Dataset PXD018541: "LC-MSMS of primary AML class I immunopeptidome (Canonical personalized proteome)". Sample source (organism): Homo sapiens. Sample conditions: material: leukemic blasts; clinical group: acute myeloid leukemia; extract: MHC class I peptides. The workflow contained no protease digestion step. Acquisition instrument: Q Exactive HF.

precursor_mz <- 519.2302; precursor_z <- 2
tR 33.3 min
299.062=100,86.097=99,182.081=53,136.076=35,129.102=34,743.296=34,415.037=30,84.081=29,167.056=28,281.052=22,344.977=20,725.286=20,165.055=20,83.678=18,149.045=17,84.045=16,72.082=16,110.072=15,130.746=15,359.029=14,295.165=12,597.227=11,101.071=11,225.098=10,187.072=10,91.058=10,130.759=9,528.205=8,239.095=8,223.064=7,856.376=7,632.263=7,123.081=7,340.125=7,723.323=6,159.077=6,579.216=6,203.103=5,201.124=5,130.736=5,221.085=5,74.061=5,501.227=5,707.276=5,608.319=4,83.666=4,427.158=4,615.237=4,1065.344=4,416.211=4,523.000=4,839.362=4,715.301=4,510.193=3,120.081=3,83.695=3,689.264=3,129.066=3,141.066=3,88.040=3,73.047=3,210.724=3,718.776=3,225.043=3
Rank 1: SHDSTSQLY [very high]
Mods: none
Molecular formula: C43H64N12O18
Theoretical neutral mass: 1036.4462 Da
Matched intensity: 41%
Backbone bonds with an ion: 7 of 8
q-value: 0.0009
Measured neutral mass: 1036.446 Da
Identified fragments: 74.06 -> imm T, 84.05 -> imm Q-NH3, 86.10 -> imm L/I, 88.04 -> imm D, 101.07 -> imm Q, 110.07 -> imm H, 136.08 -> imm Y, 182.08 -> y1+, 225.10 -> b2+, 295.17 -> y2+, 340.13 -> b3+, 427.16 -> b4+, 510.19 -> b5-H2O+, 528.21 -> b5+, 597.23 -> b6-H2O+, 615.24 -> b6+, 715.30 -> a7+, 725.29 -> b7-H2O+, 743.30 -> b7+, 856.38 -> b8+